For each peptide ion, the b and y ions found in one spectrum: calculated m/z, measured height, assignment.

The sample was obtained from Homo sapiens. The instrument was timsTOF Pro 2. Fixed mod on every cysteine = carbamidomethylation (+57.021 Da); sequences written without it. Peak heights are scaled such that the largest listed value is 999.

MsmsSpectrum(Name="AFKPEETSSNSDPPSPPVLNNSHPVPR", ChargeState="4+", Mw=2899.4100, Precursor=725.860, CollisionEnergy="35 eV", ions={444.261: (378, "b4"), 460.738: (400, "y8 2+"), 468.293: (349, "y4"), 517.281: (315, "y9 2+"), 546.254: (260, "b10 2+"), 589.770: (429, "b11 2+"), 615.341: (448, "y11 2+"), 647.283: (224, "b12 2+"), 663.867: (999, "y12 2+"), 702.346: (359, "b6"), 707.383: (414, "y13 2+"), 755.910: (260, "y14 2+"), 803.393: (313, "b7"), 804.436: (412, "y15 2+"), 836.378: (226, "b16 2+"), 861.950: (267, "y16 2+"), 890.425: (303, "b8"), 920.470: (164, "y8"), 977.457: (197, "b9"), 1033.554: (234, "y9"), 1091.500: (212, "b10"), 1178.532: (185, "b11"), 1293.559: (308, "b12"), 1326.728: (159, "y12")})

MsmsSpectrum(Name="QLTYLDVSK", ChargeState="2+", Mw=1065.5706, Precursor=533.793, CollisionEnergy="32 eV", ions={333.213: (541, "y3"), 448.240: (690, "y4"), 561.324: (999, "y5"), 724.388: (782, "y6"), 825.435: (561, "y7"), 833.440: (413, "b7"), 920.472: (381, "b8"), 938.519: (257, "y8")})

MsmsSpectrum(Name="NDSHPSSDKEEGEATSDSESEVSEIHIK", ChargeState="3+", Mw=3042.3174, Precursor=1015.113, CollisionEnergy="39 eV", ions={397.256: (400, "y3"), 454.168: (531, "b4"), 551.221: (734, "b5"), 639.382: (572, "y5"), 706.782: (999, "b13 2+"), 726.414: (423, "y6"), 893.854: (679, "b17 2+"), 1041.557: (274, "y9"), 1109.928: (472, "b21 2+"), 1267.500: (364, "b24 2+"), 1295.586: (886, "y24 2+")})

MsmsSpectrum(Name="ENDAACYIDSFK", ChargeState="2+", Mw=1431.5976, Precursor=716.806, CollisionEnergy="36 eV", ions={294.181: (595, "y2"), 359.120: (999, "b3"), 381.213: (737, "y3"), 496.240: (386, "y4"), 609.324: (466, "y5"), 772.388: (431, "y6"), 824.288: (404, "b7"), 932.418: (253, "y7"), 937.372: (559, "b8"), 1003.455: (564, "y8"), 1074.492: (107, "y9"), 1189.519: (426, "y10"), 1286.499: (338, "b11"), 1303.562: (204, "y11")})

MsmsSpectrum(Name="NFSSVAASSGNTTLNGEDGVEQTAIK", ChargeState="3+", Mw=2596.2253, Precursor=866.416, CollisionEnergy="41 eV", ions={262.119: (758, "b2"), 432.282: (813, "y4"), 606.288: (572, "b6"), 677.325: (785, "b7"), 689.383: (999, "y6"), 788.397: (462, "y15 2+"), 788.451: (730, "y7"), 845.473: (689, "y8"), 873.929: (806, "y17 2+"), 908.411: (572, "b10"), 960.500: (441, "y9"), 1022.454: (799, "b11"), 1031.998: (234, "y21 2+"), 1089.542: (496, "y10"), 1123.501: (675, "b12"), 1146.564: (338, "y11"), 1260.607: (572, "y12"), 1337.633: (427, "b14")})

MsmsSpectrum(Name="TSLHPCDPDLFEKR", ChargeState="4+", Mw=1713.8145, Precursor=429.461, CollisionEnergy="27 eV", ions={303.214: (321, "y2"), 346.708: (733, "y5 2+"), 432.257: (701, "y3"), 439.230: (596, "b4"), 452.748: (949, "y7 2+"), 579.325: (995, "y4"), 590.277: (623, "y9 2+"), 638.803: (999, "y10 2+"), 692.409: (202, "y5"), 807.436: (683, "y6"), 811.340: (586, "b7"), 904.489: (325, "y7"), 1276.599: (358, "y10")})

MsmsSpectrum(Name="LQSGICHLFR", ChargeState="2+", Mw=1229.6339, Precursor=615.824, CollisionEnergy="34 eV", ions={435.271: (654, "y3"), 572.330: (804, "y4"), 732.361: (697, "y5"), 845.445: (999, "y6"), 902.466: (443, "y7"), 909.461: (561, "b8"), 989.499: (605, "y8"), 1056.530: (394, "b9"), 1117.557: (535, "y9")})

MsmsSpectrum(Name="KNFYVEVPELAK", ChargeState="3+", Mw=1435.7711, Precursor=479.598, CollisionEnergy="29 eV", ions={390.214: (691, "b3"), 460.277: (481, "y4"), 553.277: (999, "b4"), 557.329: (882, "y5"), 656.398: (857, "y6"), 781.388: (339, "b6")})

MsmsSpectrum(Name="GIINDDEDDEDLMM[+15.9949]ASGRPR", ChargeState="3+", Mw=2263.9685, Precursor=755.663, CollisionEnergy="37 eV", ions={284.197: (266, "b3"), 517.765: (216, "y9 2+"), 628.294: (206, "b6"), 639.800: (345, "y11 2+"), 697.314: (360, "y12 2+"), 754.827: (330, "y13 2+"), 757.336: (291, "b7"), 819.348: (519, "y14 2+"), 876.862: (311, "y15 2+"), 934.375: (559, "y16 2+"), 991.397: (999, "y17 2+"), 1047.939: (559, "y18 2+")})

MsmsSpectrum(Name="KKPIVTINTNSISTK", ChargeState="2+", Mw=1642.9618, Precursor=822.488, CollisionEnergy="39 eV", ions={257.197: (999, "b2"), 535.309: (813, "y5"), 667.450: (837, "b6"), 977.526: (813, "y9"), 1078.574: (651, "y10"), 1177.642: (852, "y11"), 1387.779: (77, "y13")})